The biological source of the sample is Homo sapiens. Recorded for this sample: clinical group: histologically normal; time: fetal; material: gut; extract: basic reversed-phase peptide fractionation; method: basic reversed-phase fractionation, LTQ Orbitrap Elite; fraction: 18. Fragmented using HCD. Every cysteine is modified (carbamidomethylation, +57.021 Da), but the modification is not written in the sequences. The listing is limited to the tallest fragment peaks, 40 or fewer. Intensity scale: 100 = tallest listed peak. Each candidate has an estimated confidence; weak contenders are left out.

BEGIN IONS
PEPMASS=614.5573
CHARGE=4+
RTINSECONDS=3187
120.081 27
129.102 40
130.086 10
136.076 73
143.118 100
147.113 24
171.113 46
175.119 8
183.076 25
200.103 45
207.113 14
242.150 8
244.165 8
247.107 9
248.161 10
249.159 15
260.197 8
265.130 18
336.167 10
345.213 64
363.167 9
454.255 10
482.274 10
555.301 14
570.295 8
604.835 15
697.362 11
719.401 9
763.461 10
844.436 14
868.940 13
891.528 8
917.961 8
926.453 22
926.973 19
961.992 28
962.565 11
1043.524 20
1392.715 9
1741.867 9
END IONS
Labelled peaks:
ion	m/z
y(1)	147.113
y(2)	248.161
y(3)	345.213
y(4)	482.274
y(6)	697.362
y(7)	844.436
y(14)^2	868.940
y(15)^2	926.453
b(2)	171.113
b(3)	242.150
y(1)-18	129.102
y(1)-17	130.086
a(2)	143.118
internal-AQ	200.103
internal-THP	336.167
internal-AQY	363.167
Imm-F	120.081
Imm-Y	136.076
What it could be:
* AVAQYADTVRPEFYFNTHPTK: very strong
Formula: C113H163N29O33
Share of listed intensity explained: 66%
From protein: Collagen alpha-3(VI) chain (COL6A3, P12111)
Observed mass: 2454.200 Da
Order not shown by the fragments: A1-V2, Q4-A6, T8-Y14, N16-T17